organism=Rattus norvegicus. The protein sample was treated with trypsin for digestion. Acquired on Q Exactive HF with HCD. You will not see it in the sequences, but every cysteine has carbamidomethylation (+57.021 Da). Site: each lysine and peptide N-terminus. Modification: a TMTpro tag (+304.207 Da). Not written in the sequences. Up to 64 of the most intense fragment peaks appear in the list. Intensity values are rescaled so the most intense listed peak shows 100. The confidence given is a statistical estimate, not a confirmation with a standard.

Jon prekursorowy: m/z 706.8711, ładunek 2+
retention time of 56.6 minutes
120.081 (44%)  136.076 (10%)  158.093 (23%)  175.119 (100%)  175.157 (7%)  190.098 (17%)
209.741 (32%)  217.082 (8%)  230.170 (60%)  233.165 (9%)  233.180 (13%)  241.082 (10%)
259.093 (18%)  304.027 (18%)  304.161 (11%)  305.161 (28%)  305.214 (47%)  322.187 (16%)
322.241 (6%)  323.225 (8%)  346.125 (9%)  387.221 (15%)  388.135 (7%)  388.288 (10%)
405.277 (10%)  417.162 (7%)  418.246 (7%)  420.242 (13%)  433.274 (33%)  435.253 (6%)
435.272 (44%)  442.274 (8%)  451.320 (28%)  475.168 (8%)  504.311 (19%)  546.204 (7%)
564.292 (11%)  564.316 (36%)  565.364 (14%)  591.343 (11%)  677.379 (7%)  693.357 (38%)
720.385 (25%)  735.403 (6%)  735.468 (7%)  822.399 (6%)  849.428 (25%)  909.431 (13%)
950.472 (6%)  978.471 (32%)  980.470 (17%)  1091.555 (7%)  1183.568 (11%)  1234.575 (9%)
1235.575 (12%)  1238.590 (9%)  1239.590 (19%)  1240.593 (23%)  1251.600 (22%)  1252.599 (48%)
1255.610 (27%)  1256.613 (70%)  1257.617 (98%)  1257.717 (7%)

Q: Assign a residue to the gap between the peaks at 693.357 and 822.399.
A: The match is glutamate (E): gap 129.042, residue mass 129.043.

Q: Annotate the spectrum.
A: 120.081: immonium F, 158.093: y1-NH3, 175.119: y1, 217.082: int(SE), 241.082: int(EE-H2O), 259.093: int(EE), 305.161: y2-NH3, 305.214: whole tag, 322.187: y2, 346.125: int(SEE), 388.135: int(EEE), 405.277: a1, 417.162: int(ASEE), 418.246: y3-NH3, 433.274: b1, 435.272: y3, 475.168: int(SEEE), 504.311: b2, 564.316: y4, 591.343: b3, 693.357: y5, 720.385: b4, 822.399: y6, 849.428: b5, 909.431: y7, 950.472: a6, 978.471: b6, 980.470: y8, 1091.555: b7

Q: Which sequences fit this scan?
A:
1) QASEEELFR: high, 99%

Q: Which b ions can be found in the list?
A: b1, b2, b3, b4, b5, b6 and b7.

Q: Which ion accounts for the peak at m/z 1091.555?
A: m/z 1091.555 = b7; the first 7 residues (QASEEEL), charge 1+.

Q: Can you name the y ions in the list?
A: y1, y2, y3, y4, y5, y6, y7 and y8.